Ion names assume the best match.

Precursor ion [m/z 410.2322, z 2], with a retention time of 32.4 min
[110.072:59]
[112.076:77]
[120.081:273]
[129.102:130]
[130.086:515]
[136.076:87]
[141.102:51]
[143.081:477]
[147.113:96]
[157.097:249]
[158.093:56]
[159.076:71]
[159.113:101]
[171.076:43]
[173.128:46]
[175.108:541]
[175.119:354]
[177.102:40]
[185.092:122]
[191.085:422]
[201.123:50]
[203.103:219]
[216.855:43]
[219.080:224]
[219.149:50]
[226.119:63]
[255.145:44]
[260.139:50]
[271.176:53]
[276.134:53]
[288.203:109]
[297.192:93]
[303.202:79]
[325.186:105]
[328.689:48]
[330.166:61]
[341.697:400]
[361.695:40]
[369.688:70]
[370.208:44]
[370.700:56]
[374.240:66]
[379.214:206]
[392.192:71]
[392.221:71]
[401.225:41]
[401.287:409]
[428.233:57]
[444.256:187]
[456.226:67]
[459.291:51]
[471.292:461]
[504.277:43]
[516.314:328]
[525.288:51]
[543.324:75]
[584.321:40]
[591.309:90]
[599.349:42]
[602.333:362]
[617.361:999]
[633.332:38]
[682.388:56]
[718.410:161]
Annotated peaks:
158.09 → y1-NH3
175.11 → a2
175.12 → y1
185.09 → b2-H2O
203.10 → b2
271.18 → y2-NH3
288.20 → y2
330.17 → internal-TDL
401.23 → p-H2O^2
401.29 → y3
516.31 → y4
599.35 → y5-H2O
617.36 → y5
718.41 → y6
Best hit: TTTDLLR (prob. 99%)
Molecular formula: C34H62N10O13; Error: +0.1 ppm; Share of listed intensity explained: 36%; Protein: Mitochondrial proton/calcium exchanger protein (A0A0F7SFT0); Residues: 166-172; Measured neutral mass: 818.450 Da
Probable second peptide in the scan: SMMPAGVK, charge 2, m/z 410.71; its peaks: y1 147.11, b2 219.08, y3 303.20, y4 374.24, y5 471.29, y6 602.33

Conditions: The origin of the sample is Phaffia rhodozyma. Conditions of this sample: strain: CBS 6938; material: cells; time: 12 h culture; extract: K-ε-GG ubiquitin remnant peptide enrichment. The peptides result from digestion with trypsin. Instrument: Q Exactive HF-X (fragmentation by HCD).